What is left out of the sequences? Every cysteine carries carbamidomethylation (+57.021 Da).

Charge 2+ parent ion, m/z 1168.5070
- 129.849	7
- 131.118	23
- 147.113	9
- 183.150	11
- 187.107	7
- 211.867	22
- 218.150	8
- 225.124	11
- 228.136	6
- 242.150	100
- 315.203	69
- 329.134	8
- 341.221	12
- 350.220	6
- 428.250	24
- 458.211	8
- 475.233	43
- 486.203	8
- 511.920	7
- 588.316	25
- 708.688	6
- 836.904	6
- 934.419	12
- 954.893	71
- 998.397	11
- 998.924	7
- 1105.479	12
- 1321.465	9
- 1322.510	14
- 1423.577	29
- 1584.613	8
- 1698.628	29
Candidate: IQVSPLDCTGCGNCADICPAK
P(correct): 99%
Matched intensity: 81% | Cleavages seen: 13 of 20 | Taxon: Clostridioides difficile | Observed mass: 2334.999 Da | Stretches of unproven order: I1-Q2, P5-L6, D7-C8, G10-C11, G12-N13, C14-D16
Annotated peaks:
y1: 147.11
int. VS: 187.11
y2: 218.15
b2-NH3: 225.12
int. QV: 228.14
b2: 242.15
y3: 315.20
b3: 341.22
b4: 428.25
y4-NH3: 458.21
y4: 475.23
int. PLDC: 486.20
y5: 588.32
y8: 934.42
y17 2+: 954.89
y18 2+: 998.40
y10: 1105.48
y12: 1322.51
y13: 1423.58
y15: 1698.63

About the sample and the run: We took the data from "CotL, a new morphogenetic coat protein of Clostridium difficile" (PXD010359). Sample from Clostridioides difficile 630. Sample details: strain: 630; material: spores; extract: total spore proteins, urea 8 M. Proteins were proteolysed with trypsin. Instrument: Q Exactive HF (fragmentation by HCD).